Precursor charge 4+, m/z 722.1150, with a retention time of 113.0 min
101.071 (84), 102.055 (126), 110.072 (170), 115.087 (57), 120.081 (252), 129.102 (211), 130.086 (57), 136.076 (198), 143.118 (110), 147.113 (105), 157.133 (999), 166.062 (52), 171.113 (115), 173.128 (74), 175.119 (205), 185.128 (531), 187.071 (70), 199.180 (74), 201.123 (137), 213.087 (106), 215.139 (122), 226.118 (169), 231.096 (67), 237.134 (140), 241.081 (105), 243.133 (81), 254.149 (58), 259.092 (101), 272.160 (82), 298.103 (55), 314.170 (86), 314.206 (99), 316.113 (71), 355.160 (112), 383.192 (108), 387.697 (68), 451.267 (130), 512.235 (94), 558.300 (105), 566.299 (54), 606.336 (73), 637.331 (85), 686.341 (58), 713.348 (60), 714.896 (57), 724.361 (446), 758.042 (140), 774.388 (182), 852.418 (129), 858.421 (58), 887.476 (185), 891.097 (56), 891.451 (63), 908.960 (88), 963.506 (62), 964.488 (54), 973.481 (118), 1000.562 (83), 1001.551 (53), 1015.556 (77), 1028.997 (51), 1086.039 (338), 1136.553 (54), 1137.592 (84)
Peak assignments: 175.119 y_1 +R, 451.267 y_3 +IY, 566.299 y_4 +D, 637.331 y_5 +A, 774.388 y_6 +H, 387.697 y_6(2+), 887.476 y_7 +I, 1000.562 y_8 +I, 714.896 y_11(2+) +KYH, 852.418 y_13(2+) +C(+57.02)D, 908.960 y_14(2+) +I, 973.481 y_15(2+) +E, 1086.039 y_17(2+) +PQ, 724.361 y_17(3+), 1136.553 y_18(2+) +T, 758.042 y_18(3+), 185.128 b_2 +AL, 314.170 b_3 +E, 1028.997 y_16-NH3(2+), 157.133 a_2, 143.118 GL-CO internal, 171.113 GL internal, 187.071 EG internal, 215.139 LT internal, 226.118 PQ internal, 231.096 EE-CO internal, 241.081 EE-H2O internal, 243.133 LE internal, 254.149 GLT-H2O internal, 259.092 EE internal, 272.160 GLT internal, 298.103 EEG-H2O internal, 316.113 EEG internal, 355.160 PQE internal, 101.071 imm. Q, 102.055 imm. E, 110.072 imm. H, 136.076 imm. Y
Interpretation: ALEEGLTPQEIC(+57.02)DKYHIIHADIYR as its M+1 isotope, probability 0.90
Elemental formula: C128H198N34O40S
Theoretical neutral mass: 2883.4225 Da
Backbone bonds with an ion: 15 of 23
Protein match: Methionine--tRNA ligase, cytoplasmic (MARS1, P56192)
Position in protein: 322-345
Observed mass: 2884.431 Da (M+1 peak)

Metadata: The origin of the sample is Homo sapiens. Experimental condition: strain: primary erythroid progenitor (CFU-E) cells; material: whole cell lysate; clinical group: healthy donor; treatment: unstimulated, growth factor deprived; method: label-free LC-MS/MS, Q Exactive. Protease for the digest: trypsin. Fragmentation by HCD.